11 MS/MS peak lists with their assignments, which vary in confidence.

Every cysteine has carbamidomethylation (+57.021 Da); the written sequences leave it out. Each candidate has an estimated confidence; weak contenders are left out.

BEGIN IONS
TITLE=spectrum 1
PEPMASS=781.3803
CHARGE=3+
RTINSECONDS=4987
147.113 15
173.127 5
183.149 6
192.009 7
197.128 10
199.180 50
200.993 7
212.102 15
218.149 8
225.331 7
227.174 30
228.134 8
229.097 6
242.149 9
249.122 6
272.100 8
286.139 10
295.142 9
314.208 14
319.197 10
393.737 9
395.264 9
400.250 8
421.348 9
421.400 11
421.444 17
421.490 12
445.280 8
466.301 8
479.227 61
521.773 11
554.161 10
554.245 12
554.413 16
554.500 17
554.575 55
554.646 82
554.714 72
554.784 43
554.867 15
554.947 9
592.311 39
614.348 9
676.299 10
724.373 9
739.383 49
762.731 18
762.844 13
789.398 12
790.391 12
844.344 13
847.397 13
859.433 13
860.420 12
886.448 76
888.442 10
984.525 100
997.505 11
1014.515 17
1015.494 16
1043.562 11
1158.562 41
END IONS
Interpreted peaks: y1 at 147.113 | y2 at 218.149 | y3 at 319.197 | y4 at 479.227 | y5 at 592.311 | y6 at 739.383 | y7 at 886.448 | y8 at 1014.515 | y10 at 1158.562 | b2 at 227.174 | b3 at 314.208 | a2 at 199.180
Putative peptide: ILSMANAGPNTNGSQFFICTAK (secure, 99%)

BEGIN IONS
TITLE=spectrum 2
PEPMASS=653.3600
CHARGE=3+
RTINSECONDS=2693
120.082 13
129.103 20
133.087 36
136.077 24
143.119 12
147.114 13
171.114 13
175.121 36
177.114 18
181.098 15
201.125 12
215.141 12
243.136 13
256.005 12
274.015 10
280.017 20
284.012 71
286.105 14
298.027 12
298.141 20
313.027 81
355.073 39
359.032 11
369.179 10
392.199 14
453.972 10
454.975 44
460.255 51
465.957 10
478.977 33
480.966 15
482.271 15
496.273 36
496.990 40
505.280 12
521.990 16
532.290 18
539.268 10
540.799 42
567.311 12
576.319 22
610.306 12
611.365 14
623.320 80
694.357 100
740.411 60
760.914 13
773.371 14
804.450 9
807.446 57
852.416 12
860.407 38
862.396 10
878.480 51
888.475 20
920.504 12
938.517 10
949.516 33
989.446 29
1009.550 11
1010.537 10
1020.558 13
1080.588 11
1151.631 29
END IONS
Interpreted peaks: y1 at 175.121 | y4 at 460.255 | y5 at 623.320 | y6 at 694.357 | y7 at 807.446 | y8 at 878.480 | y9 at 949.516 | y10 at 1020.558 | b8 at 938.517 | b9 at 1009.550 | b9^2 at 505.280 | b10 at 1080.588 | b10^2 at 540.799 | b11 at 1151.631 | b11^2 at 576.319 | b8-H2O at 920.504 | b9-H2O^2 at 496.273 | b10-NH3^2 at 532.290 | b11-H2O^2 at 567.311 | int GL-CO at 143.119 | int GL at 171.114 | immonium Y at 136.077
Putative peptide: LRIIN[Deamidated]EPTAAAIAYGLDR (probable, 90%)

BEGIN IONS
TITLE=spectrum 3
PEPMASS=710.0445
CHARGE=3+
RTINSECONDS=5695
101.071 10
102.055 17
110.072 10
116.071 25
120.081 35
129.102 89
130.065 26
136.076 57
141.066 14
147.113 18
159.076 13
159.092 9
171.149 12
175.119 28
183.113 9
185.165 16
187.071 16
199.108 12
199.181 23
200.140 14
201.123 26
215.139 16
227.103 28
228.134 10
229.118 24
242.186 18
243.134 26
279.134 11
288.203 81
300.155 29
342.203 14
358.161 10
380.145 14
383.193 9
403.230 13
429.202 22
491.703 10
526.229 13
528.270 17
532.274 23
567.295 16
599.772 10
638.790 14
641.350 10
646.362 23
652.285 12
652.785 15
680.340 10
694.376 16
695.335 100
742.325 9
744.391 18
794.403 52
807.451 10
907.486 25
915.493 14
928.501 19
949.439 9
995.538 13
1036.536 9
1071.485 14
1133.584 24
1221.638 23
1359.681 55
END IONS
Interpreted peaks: y1 at 175.119 | y2 at 288.203 | y3 at 403.230 | y4 at 532.274 | y5 at 695.335 | y6 at 794.403 | y7 at 907.486 | y8 at 1036.536 | y9 at 1133.584 | y9^2 at 567.295 | y11 at 1359.681 | y11^2 at 680.340 | y12^2 at 744.391 | b2 at 187.071 | b3 at 300.155 | b4 at 429.202 | b5 at 528.270 | b6 at 641.350 | b9 at 995.538 | b11 at 1221.638 | a2 at 159.076 | int PE-CO at 199.108 | int DL-CO at 201.123 | int LQ[Deamidated]-CO at 215.139 | int PE at 227.103 | int DL at 229.118 | int LK at 242.186 | int LQ[Deamidated] at 243.134 | int LQ[Deamidated]V at 342.203 | int DLQ[Deamidated] at 358.161 | immonium E at 102.055 | immonium Y at 136.076
Putative peptide: ADLQ[Deamidated]VLKPEPELVYEDLR (secure, 99%)

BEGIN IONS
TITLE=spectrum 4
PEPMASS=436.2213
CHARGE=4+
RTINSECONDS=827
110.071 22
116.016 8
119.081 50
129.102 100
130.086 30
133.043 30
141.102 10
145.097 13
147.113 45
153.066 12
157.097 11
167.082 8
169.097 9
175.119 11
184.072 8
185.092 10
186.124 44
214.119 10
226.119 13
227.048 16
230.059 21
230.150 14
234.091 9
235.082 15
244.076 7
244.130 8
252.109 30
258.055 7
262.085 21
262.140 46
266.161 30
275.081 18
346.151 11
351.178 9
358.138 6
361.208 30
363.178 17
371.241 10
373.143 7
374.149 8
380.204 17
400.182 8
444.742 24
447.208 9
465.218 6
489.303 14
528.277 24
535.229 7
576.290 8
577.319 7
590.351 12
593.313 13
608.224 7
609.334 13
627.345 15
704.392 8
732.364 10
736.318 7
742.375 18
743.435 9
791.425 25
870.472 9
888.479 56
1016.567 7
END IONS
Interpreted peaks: y1 at 147.113 | y2 at 262.140 | y3 at 361.208 | y4 at 489.303 | y5 at 590.351 | y6 at 704.392 | y7 at 791.425 | y8 at 888.479 | y8^2 at 444.742 | y9 at 1016.567 | y10^2 at 577.319 | b2 at 262.085 | y1-H2O at 129.102 | y1-NH3 at 130.086 | y2-H2O at 244.130 | y8-H2O at 870.472 | b2-H2O at 244.076 | a2 at 234.091 | int VNH at 351.178 | int CNV at 374.149 | int NHK at 380.204 | int PSNT at 400.182 | int NVNH at 465.218 | int PSNTK at 528.277 | int PSNTKV at 627.345 | immonium H at 110.071 | immonium C(cam) at 133.043
Putative peptide: TCNVNHKPSNTKVDK (secure, 99%)

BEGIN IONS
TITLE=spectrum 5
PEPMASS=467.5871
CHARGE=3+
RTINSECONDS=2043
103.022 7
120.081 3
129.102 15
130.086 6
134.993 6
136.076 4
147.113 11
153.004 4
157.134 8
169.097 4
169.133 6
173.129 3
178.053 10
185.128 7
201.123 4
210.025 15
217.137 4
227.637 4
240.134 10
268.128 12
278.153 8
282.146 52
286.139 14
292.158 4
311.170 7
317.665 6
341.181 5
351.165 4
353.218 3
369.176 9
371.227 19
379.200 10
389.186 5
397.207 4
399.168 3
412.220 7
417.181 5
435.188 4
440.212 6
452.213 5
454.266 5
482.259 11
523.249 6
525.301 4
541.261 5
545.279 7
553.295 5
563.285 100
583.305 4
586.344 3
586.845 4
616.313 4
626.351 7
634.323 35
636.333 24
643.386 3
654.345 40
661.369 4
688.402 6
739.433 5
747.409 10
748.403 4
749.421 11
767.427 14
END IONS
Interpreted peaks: y1 at 147.113 | y2 at 278.153 | y3 at 379.200 | y5 at 563.285 | y5^2 at 282.146 | y6 at 634.323 | y6^2 at 317.665 | y7 at 747.409 | b2 at 240.134 | b3 at 369.176 | b4 at 482.259 | b5 at 583.305 | b5^2 at 292.158 | b6 at 654.345 | b7 at 767.427 | y1-H2O at 129.102 | y1-NH3 at 130.086 | y5-H2O at 545.279 | y6-H2O at 616.313 | b3-H2O at 351.165 | b6-H2O at 636.333 | b7-H2O at 749.421 | b11-H2O^2 at 553.295 | a3 at 341.181 | a4 at 454.266 | a6 at 626.351 | a7 at 739.433 | int AL-CO at 157.134 | int AP at 169.097 | int AL at 185.128 | int PST-H2O at 268.128 | int PST at 286.139 | int ALAP at 353.218 | int KEI at 371.227 | int PSTM at 417.181
Putative peptide: [Gln->pyro-Glu]-QKEITALAPSTMK (secure, 99%)

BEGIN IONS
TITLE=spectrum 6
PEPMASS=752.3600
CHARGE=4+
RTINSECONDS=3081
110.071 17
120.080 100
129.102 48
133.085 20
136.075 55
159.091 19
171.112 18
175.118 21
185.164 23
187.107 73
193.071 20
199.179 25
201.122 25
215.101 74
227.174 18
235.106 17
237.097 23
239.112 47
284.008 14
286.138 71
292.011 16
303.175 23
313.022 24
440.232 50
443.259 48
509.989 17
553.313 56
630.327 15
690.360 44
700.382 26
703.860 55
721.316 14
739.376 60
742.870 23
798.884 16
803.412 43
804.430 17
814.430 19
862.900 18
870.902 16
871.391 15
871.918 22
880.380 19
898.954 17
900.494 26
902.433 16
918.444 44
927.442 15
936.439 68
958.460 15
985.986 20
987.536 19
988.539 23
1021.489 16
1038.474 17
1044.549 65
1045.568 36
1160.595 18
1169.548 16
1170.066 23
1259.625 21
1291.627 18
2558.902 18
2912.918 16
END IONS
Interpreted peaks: y1 at 175.118 | y2 at 303.175 | y3 at 440.232 | y4 at 553.313 | y5 at 700.382 | y7 at 900.494 | y8 at 987.536 | y9 at 1044.549 | y11 at 1259.625 | y11^2 at 630.327 | y12^2 at 703.860 | y13^2 at 739.376 | y15^2 at 803.412 | b2 at 239.112 | y21-H2O^2 at 1169.548 | y21-NH3^2 at 1170.066 | b9-H2O at 1038.474 | immonium H at 110.071 | immonium F at 120.080 | y8 isotope at 988.539
Putative peptide: HTGEKPFVCALCGAAFSQGSSLFLHQR picked at isotope +1 (probable, 90%)

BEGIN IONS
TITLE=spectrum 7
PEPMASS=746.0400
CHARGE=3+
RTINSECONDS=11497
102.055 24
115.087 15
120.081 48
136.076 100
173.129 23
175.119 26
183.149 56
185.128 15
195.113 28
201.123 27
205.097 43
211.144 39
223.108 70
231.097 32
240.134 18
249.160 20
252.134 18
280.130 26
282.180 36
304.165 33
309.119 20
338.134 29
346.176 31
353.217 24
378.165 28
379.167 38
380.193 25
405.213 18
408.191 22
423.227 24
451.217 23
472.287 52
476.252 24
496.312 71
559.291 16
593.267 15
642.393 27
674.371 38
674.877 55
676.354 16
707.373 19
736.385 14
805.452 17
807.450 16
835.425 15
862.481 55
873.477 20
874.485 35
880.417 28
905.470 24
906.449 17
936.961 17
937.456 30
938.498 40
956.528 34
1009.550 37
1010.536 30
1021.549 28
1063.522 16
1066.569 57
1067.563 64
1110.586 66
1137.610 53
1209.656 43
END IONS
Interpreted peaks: y1 at 175.119 | y4 at 472.287 | y6 at 642.393 | y7 at 805.452 | y8 at 862.481 | y9 at 1009.550 | y10 at 1066.569 | y11 at 1137.610 | y13^2 at 674.371 | y8-NH3^2 at 423.227 | int APL at 282.180 | int APLA at 353.217 | immonium F at 120.081 | immonium Y at 136.076 | y13^2 isotope at 674.877 | y10 isotope at 1067.563
Putative peptide: VMDNSRN[Deamidated]APLAGFGYGLPISR (uncertain, 50%); VMDN[Deamidated]SRNAPLAGFGYGLPISR (outside chance, 30%); VMDNSRNAPLAGFGYGLPISR picked at isotope +1 (outside chance, 10%)

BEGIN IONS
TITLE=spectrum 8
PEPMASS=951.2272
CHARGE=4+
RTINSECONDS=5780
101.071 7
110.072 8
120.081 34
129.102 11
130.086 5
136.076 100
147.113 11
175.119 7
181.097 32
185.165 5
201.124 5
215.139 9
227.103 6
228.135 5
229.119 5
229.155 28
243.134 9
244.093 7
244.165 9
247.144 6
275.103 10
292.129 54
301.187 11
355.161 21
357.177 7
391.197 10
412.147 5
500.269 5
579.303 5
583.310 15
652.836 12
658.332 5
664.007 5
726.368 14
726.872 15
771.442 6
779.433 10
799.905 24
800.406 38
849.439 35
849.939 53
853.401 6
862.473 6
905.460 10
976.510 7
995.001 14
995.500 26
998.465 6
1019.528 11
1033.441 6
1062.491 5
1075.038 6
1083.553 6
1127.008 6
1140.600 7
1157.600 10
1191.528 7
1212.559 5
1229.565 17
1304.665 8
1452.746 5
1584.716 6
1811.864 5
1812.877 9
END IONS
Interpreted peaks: y1 at 147.113 | y2 at 244.165 | y3 at 301.187 | y8 at 862.473 | y9^2 at 500.269 | y11 at 1157.600 | y11^2 at 579.303 | y12 at 1304.665 | y12^2 at 652.836 | y13^2 at 726.368 | y14^2 at 799.905 | y15^2 at 849.439 | y17^2 at 995.001 | y1-H2O at 129.102 | y1-NH3 at 130.086 | y10-NH3 at 1083.553 | int YQV at 391.197 | immonium Q at 101.071 | immonium H at 110.072 | immonium F at 120.081 | immonium Y at 136.076 | y13^2 isotope at 726.872 | y14^2 isotope at 800.406 | y15^2 isotope at 849.939 | y17^2 isotope at 995.500
Putative peptide: ARIDEMPEAAVKSTAN[Deamidated]KYQVFFFGTHETAFLGPK (uncertain, 60%); ARIDEMPEAAVKSTANKYQ[Deamidated]VFFFGTHETAFLGPK (outside chance, 20%); ARIDEMPEAAVKSTANKYQVFFFGTHETAFLGPK picked at isotope +1 (outside chance, 10%)

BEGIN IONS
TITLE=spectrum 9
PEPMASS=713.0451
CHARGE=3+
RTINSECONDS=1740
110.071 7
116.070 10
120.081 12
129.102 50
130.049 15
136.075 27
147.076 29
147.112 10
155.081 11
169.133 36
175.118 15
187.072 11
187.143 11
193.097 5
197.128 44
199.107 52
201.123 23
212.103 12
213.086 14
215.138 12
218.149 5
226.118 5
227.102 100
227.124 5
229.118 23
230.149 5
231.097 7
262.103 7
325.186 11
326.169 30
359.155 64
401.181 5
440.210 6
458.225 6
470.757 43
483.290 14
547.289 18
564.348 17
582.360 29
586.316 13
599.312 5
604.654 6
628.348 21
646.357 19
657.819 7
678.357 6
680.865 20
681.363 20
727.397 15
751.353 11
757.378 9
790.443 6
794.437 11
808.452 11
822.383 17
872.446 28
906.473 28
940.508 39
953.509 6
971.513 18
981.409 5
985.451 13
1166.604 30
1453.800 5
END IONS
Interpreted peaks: y1 at 147.076 | y2 at 262.103 | y3 at 359.155 | y4 at 458.225 | y5 at 586.316 | y9 at 940.508 | y9^2 at 470.757 | y11 at 1166.604 | y17^2 at 906.473 | y17^3 at 604.654 | b2 at 197.128 | b3 at 326.169 | b8 at 872.446 | b9 at 971.513 | b11^2 at 599.312 | y1-NH3 at 130.049 | y4-H2O at 440.210 | b9-H2O at 953.509 | a2 at 169.133 | int PG at 155.081 | int PE-CO at 199.107 | int SI at 201.123 | int PD at 213.086 | int PE at 227.102 | int TK at 230.149 | int PGSIK at 483.290 | int PGYTK at 547.289 | int PGSIKV at 582.360 | int PGYTKV at 646.357 | immonium Y at 136.075
Putative peptide: VPEPGYTKVPEPGSIKVPDQ (secure, 99%)

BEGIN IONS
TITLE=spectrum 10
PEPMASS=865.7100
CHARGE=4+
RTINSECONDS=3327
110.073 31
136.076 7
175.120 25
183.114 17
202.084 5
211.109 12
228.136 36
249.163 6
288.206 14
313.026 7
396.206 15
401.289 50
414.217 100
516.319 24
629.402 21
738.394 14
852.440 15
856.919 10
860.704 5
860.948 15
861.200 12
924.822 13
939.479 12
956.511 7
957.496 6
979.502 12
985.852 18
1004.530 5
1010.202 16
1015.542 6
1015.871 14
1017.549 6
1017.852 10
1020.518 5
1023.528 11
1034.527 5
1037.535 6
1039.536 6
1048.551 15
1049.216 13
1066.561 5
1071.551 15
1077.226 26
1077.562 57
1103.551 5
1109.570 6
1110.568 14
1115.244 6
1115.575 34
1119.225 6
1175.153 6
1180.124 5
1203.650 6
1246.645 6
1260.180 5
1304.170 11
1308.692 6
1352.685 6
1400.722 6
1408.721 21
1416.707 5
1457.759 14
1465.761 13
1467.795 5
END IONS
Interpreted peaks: y1 at 175.120 | y2 at 288.206 | y3 at 401.289 | y4 at 516.319 | b26^3 at 1020.518 | y23-NH3^2 at 1400.722 | b22-H2O^2 at 1304.170 | parent-H2O^4 at 861.200 | immonium Y at 136.076
Putative peptide: DDSIVLYDCQEGKPKRTLYSKKYGVDLIR (uncertain, 60%)

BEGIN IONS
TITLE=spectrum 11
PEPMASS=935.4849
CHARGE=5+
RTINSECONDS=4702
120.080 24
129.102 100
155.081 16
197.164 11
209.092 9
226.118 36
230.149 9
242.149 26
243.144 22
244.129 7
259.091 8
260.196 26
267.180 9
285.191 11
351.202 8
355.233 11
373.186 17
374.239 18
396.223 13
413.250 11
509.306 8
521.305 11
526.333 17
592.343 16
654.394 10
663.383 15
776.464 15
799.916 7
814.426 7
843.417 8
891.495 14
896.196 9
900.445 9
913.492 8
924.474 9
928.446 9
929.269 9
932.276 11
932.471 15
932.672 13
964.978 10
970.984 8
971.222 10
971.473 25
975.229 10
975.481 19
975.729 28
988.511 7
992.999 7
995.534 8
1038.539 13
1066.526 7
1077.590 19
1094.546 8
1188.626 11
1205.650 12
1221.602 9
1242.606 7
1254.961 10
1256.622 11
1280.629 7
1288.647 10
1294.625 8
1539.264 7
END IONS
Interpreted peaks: y2 at 260.196 | y3 at 374.239 | y4 at 521.305 | y5 at 592.343 | y6 at 663.383 | y7 at 776.464 | y8 at 891.495 | y10 at 1077.590 | y11 at 1205.650 | y18^2 at 1038.539 | y22^2 at 1288.647 | b2 at 285.191 | b3 at 413.250 | b4 at 526.333 | b5 at 654.394 | b6 at 814.426 | b7 at 913.492 | b10 at 1256.622 | b13^2 at 799.916 | b17^2 at 992.999 | b23^3 at 900.445 | y11-NH3 at 1188.626 | b2-H2O at 267.180 | b3-NH3 at 396.223 | b4-NH3 at 509.306 | b8-NH3 at 995.534 | int LQI at 355.233 | immonium F at 120.080
Putative peptide: [Carbamyl]-KLQIQCVVEDDKVGTDLLEEEITKFEEHVQSVDIAAFNKI (secure, 99%)

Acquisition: This one is from Homo sapiens. Fragmentation | HCD.